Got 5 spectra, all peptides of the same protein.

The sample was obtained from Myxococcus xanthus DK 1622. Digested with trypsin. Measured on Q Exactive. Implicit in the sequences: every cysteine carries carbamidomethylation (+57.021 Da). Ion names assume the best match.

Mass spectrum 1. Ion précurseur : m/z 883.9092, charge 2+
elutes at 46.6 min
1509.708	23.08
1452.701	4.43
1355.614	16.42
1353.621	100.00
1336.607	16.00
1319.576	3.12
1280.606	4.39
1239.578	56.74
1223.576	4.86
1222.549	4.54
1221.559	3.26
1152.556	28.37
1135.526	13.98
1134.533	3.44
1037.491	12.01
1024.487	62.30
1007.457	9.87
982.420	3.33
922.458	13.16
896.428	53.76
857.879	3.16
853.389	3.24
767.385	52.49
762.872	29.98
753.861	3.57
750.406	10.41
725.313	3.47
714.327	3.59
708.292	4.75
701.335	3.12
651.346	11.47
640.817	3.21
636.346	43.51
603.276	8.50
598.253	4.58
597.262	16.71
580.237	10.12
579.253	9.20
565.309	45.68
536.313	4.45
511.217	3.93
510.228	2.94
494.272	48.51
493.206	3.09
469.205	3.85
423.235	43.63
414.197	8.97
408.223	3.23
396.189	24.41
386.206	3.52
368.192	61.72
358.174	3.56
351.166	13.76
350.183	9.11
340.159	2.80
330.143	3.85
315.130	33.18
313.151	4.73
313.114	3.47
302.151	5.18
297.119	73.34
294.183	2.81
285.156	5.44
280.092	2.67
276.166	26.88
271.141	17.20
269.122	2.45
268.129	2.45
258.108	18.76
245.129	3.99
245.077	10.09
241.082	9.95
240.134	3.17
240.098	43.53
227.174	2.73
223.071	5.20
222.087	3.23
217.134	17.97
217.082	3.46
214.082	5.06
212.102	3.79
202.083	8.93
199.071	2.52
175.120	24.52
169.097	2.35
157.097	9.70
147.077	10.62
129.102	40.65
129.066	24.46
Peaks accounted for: 175.120: y1 | 276.166: y2 | 423.235: y3 | 494.272: y4 | 565.309: y5 | 636.346: y6 | 767.385: y7 | 896.428: y8 | 1024.487: y9 | 1152.556: y10 | 1239.578: y11 | 1353.621: y12 | 1452.701: y13 | 1509.708: y14 | 258.108: b2 | 315.130: b3 | 414.197: b4 | 1007.457: y9-NH3 | 1134.533: y10-H2O | 1135.526: y10-NH3 | 1221.559: y11-H2O | 1222.549: y11-NH3 | 1336.607: y12-NH3 | 240.098: b2-H2O | 241.082: b2-NH3 | 297.119: b3-H2O | 396.189: b4-H2O | 510.228: b5-H2O | 511.217: b5-NH3 | 597.262: b6-H2O | 598.253: b6-NH3 | 725.313: b7-H2O | 853.389: b8-H2O | 982.420: b9-H2O | 386.206: a4 | 129.102: internal-GV-CO | 157.097: internal-GV | 202.083: internal-NS | 271.141: internal-GVN | 285.156: internal-QGV | 330.143: internal-NSQ | 358.174: internal-GVNS
Best hit: EQGVNSQQEMAAAFTR
Est. probability: 99%

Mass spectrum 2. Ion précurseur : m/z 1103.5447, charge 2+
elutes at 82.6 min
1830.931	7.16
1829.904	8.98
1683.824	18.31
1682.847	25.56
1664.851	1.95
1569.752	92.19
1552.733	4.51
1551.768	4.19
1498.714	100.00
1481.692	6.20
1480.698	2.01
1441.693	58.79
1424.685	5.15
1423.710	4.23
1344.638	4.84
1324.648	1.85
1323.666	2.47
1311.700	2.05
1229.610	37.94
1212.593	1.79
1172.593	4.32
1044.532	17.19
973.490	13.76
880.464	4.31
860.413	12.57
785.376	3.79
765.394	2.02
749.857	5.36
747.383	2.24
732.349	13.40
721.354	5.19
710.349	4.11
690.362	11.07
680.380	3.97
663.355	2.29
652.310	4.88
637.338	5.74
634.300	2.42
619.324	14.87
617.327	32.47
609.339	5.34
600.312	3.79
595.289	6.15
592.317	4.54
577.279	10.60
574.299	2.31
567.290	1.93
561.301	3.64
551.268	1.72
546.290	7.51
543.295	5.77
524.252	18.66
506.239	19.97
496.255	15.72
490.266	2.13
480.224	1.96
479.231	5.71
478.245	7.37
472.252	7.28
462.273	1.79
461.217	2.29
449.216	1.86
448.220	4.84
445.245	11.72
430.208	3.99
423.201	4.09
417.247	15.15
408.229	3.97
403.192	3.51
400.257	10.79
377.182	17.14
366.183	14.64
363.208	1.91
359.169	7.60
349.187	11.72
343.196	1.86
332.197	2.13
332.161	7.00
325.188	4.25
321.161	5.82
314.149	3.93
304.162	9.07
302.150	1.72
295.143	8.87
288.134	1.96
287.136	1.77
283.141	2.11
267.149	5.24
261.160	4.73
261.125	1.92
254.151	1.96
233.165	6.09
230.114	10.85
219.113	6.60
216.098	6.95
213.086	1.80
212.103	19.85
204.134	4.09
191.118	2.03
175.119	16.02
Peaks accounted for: 175.119: y1 | 304.162: y2 | 417.247: y3 | 546.290: y4 | 617.327: y5 | 732.349: y6 | 860.413: y7 | 973.490: y8 | 1044.532: y9 | 1172.593: y10 | 1229.610: y11 | 1344.638: y12 | 1441.693: y13 | 721.354: y13 2+ | 1498.714: y14 | 749.857: y14 2+ | 1569.752: y15 | 785.376: y15 2+ | 1682.847: y16 | 1829.904: y17 | 230.114: b3 | 377.182: b4 | 524.252: b5 | 637.338: b6 | 765.394: b8 | 287.136: y2-NH3 | 1212.593: y11-NH3 | 1480.698: y14-H2O | 1481.692: y14-NH3 | 1552.733: y15-NH3 | 212.103: b3-H2O | 359.169: b4-H2O | 506.239: b5-H2O | 619.324: b6-H2O | 690.362: b7-H2O | 747.383: b8-H2O | 349.187: a4 | 496.255: a5 | 609.339: a6 | 191.118: internal-AF-CO | 213.086: internal-PD | 219.113: internal-AF | 233.165: internal-FI-CO | 261.160: internal-FI | 267.149: internal-FF-CO | 295.143: internal-FF | 332.197: internal-FIA | 366.183: internal-AFF | 408.229: internal-FFI
Best hit: GTAFFIAGPDGQALQDAELER
Est. probability: 99%

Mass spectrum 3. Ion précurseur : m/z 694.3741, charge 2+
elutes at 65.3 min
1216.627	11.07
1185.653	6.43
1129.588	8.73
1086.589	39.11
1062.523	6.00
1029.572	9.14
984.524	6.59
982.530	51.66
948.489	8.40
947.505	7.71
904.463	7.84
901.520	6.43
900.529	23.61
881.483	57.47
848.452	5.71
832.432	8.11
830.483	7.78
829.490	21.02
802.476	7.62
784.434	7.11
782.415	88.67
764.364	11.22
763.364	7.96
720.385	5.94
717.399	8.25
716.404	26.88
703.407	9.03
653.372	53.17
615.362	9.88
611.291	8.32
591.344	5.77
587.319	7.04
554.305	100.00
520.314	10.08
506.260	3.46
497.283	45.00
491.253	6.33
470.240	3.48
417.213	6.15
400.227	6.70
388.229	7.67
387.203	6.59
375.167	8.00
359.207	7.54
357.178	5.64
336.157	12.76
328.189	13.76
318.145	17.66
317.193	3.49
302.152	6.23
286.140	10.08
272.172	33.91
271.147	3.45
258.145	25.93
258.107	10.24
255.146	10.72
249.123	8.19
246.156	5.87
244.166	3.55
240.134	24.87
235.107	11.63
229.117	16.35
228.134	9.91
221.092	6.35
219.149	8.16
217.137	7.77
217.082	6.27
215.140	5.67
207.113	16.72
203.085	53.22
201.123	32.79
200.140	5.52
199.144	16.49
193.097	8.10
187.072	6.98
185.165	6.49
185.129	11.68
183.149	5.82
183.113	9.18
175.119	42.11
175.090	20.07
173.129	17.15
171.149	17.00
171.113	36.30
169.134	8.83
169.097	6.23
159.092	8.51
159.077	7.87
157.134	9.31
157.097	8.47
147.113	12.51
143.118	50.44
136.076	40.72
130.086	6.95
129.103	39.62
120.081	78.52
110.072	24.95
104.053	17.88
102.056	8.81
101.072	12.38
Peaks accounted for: 175.119: y1 | 246.156: y2 | 317.193: y3 | 388.229: y4 | 615.362: y6 | 716.404: y7 | 829.490: y8 | 900.529: y9 | 1029.572: y10 | 1086.589: y11 | 1185.653: y12 | 203.085: b2 | 302.152: b3 | 175.090: a2 | 102.056: Imm-E | 104.053: Imm-M
Best hit: MAVGEALTNIAAAR
Est. probability: 99%
Apparently also in the isolation window: GLSFTVEVGPGAPR, 2+, precursor 693.87. Ions: 171.113: b2 | 258.145: b3 | 272.172: y2 | 400.227: y4 | 497.283: y5 | 506.260: b5 | 554.305: y6 | 653.372: y7 | 782.415: y8 | 881.483: y9 | 982.530: y10 | 1216.627: y12

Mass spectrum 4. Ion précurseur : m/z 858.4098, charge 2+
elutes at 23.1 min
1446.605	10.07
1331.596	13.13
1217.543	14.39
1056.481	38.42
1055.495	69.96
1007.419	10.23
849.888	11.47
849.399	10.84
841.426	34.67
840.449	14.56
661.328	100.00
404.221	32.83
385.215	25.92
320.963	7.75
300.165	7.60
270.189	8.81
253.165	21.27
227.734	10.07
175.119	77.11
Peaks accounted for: 175.119: y1 | 404.221: y4 | 661.328: y6 | 1007.419: y9 | 1217.543: y11 | 1331.596: y12 | 1446.605: y13 | 270.189: b2 | 385.215: b3 | 1055.495: b9 | 300.165: y3-NH3 | 253.165: b2-NH3 | 849.399: prec-H2O 2+ | 849.888: prec-NH3 2+
Best hit: LRDNPICADQESAAR
Est. probability: 99%

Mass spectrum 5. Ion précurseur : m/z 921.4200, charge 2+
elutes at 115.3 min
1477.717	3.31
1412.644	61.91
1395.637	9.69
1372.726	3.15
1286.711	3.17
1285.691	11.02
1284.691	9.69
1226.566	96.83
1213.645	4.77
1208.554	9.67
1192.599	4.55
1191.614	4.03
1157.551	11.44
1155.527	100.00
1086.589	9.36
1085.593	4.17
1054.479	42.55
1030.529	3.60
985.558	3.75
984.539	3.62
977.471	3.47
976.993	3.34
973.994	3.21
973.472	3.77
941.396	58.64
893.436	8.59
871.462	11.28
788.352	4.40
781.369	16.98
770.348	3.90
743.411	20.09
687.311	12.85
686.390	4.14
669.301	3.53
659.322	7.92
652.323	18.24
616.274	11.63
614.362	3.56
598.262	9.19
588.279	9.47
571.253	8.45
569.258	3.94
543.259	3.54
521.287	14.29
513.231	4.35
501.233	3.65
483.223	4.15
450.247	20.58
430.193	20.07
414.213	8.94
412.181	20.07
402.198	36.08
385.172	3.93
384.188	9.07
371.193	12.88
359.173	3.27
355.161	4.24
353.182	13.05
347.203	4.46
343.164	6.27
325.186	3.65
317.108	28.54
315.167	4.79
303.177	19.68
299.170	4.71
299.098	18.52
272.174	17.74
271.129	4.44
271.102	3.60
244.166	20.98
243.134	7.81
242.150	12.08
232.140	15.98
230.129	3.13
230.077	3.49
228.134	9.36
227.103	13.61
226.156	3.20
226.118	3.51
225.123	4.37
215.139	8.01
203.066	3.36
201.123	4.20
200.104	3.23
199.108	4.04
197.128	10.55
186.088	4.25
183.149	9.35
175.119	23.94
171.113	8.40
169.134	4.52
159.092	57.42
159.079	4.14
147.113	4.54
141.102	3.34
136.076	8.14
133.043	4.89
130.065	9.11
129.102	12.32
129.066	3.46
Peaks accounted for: 175.119: y1 | 232.140: y2 | 303.177: y3 | 450.247: y4 | 521.287: y5 | 652.323: y6 | 781.369: y7 | 941.396: y8 | 1054.479: y9 | 1155.527: y10 | 1226.566: y11 | 1412.644: y12 | 203.066: b2 | 317.108: b4 | 430.193: b5 | 616.274: b6 | 687.311: b7 | 788.352: b8 | 569.258: y10-H2O 2+ | 1208.554: y11-H2O | 299.098: b4-H2O | 412.181: b5-H2O | 598.262: b6-H2O | 669.301: b7-H2O | 770.348: b8-H2O | 402.198: a5 | 588.279: a6 | 129.066: internal-AG | 171.113: internal-GL | 197.128: internal-TL-H2O | 215.139: internal-TL | 228.134: internal-GGL | 230.077: internal-DGG | 343.164: internal-DGGL | 359.173: internal-WAT | 414.213: internal-GGLW | 133.043: Imm-C(cam) | 159.092: Imm-W
Best hit: SDGGLWATLCEMAFAGR
Est. probability: 99%
Apparently also in the isolation window: MAHAASPVGALGQWVAQTLQGPLETAR, 3+, precursor 920.81. Ions: 347.203: y3 | 871.462: y8 | 1085.593: y10 | 1284.691: y12

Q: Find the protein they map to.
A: Phosphoribosylformylglycinamidine synthase (purL, Q1D9V4).

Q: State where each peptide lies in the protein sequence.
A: GTAFFIAGPDGQALQDAELER (109-129), MAVGEALTNIAAAR (716-729), SDGGLWATLCEMAFAGR (890-906), LRDNPICADQESAAR (999-1013), EQGVNSQQEMAAAFTR (1051-1066).

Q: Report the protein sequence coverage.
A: Of the 1299 residues in the protein, the peptides cover 83, or 6%.